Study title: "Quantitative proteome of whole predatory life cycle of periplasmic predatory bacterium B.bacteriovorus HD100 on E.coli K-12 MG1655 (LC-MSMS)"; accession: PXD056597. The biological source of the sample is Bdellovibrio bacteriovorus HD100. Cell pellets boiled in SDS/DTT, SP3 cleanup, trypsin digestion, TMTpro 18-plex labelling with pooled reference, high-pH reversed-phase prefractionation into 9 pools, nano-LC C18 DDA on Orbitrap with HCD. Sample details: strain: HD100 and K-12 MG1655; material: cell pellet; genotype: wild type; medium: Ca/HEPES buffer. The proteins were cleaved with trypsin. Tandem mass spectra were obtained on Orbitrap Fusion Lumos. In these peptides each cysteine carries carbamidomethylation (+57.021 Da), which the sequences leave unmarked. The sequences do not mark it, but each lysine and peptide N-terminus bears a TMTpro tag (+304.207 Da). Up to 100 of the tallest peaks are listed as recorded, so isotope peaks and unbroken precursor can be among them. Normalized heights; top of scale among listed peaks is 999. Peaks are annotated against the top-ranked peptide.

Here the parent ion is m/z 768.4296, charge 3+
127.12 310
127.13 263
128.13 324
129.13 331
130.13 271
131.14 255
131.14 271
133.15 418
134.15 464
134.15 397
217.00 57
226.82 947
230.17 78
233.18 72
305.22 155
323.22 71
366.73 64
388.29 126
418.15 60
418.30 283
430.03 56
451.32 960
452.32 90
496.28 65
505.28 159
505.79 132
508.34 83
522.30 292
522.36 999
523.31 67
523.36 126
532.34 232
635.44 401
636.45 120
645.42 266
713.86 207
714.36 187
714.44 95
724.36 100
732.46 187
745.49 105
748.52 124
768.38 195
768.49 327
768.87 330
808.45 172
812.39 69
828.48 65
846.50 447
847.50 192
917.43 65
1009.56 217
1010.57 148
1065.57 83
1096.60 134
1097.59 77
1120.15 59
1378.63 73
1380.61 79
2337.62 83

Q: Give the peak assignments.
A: 127.12 reporter; 127.13 reporter; 128.13 reporter; 129.13 reporter; 130.13 reporter; 131.14 reporter; 131.14 reporter; 133.15 reporter; 134.15 reporter; 134.15 reporter; 305.22 intact tag; 418.15 int(SSNE); 418.30 b(1); 451.32 y(1); 452.32 y(1) 13C; 522.36 y(2); 523.36 y(2) 13C; 532.34 b(2); 635.44 y(3); 636.45 y(3) 13C; 645.42 b(3); 714.44 b(4)-H2O; 732.46 b(4); 748.52 y(4); 828.48 b(5)-H2O; 846.50 b(5); 847.50 b(5) 13C; 1009.56 b(6); 1010.57 b(6) 13C; 1096.60 b(7)

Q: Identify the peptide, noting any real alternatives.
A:
- INISNYSSNEELLAK: 99%

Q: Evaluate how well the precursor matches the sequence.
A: A theoretical m/z of 768.4295 puts the error at +0.2 ppm.

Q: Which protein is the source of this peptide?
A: PotD protein (potD, Q6MN45), residues 52 to 66.

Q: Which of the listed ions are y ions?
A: y1, y2, y3 and y4.

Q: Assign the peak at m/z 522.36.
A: m/z 522.36, ion y(2), the last 2 residues (AK), charge 1+.